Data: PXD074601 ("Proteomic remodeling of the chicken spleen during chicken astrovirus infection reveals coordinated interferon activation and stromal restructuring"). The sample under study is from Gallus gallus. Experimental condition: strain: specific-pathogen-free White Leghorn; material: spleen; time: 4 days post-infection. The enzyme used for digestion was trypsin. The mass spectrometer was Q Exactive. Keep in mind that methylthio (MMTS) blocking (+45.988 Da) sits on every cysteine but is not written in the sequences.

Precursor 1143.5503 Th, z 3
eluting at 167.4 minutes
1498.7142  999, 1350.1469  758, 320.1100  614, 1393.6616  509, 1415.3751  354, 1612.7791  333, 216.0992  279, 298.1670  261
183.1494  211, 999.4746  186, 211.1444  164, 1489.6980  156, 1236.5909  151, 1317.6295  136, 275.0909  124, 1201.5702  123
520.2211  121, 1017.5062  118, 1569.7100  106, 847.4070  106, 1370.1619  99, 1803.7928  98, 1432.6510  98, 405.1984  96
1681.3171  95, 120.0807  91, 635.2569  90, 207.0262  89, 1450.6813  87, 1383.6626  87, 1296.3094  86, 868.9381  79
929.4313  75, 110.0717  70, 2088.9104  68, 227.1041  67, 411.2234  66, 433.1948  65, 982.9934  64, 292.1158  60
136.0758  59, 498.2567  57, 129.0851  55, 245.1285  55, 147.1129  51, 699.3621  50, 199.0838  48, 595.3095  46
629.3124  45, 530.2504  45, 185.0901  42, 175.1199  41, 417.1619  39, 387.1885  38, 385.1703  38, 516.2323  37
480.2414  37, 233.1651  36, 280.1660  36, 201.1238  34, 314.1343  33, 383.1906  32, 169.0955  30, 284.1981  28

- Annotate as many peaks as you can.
  imm H (110.0717); imm Y (136.0758); y1 (147.1129); int LP-CO (183.1494); int SP (185.0901); int IS (201.1238); b2 (207.0262); int LP (211.1444); int PE (227.1041); int GLL (284.1981); a3 (292.1158); int SPE (314.1343); b3 (320.1100); int SPEA (385.1703); y3-H2O (387.1885); y3 (405.1984); int PEAL (411.2234); b4 (433.1948); int PEALS (498.2567); y4 (520.2211); b5 (530.2504); int PISPEA (595.3095); y5 (635.2569); y7 (847.4070); y9 (1017.5062); y21 2+ (1201.5702); y11 (1317.6295); y24 2+ (1350.1469); y25 2+ (1393.6616); y12 (1432.6510); y27-H2O 2+ (1489.6980); y27 2+ (1498.7142); y13 (1569.7100); y15 (1803.7928); y18 (2088.9104)

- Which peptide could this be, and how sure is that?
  {"CGLLPISPEALSLGEVAYHDYHGILVDDEEK": "very high"}

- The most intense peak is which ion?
  The signal at m/z 1498.7142 corresponds to y27 2+, namely the last 27 residues (PISPEALSLGEVAYHDYHGILVDDEEK), charge 2+.

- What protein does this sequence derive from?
  Alpha-adducin (ADD1, A0A8V0YW97), residues 253 to 283 (not unique: other genes encoding it, 1).

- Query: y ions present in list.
  y1, y3, y4, y5, y7, y9, y11, y12, y13, y15, y18, y21, y24, y25 and y27.

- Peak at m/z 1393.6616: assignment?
  The peak at m/z 1393.6616 is assigned to y25 2+, which represents the last 25 residues (SPEALSLGEVAYHDYHGILVDDEEK), charge 2+.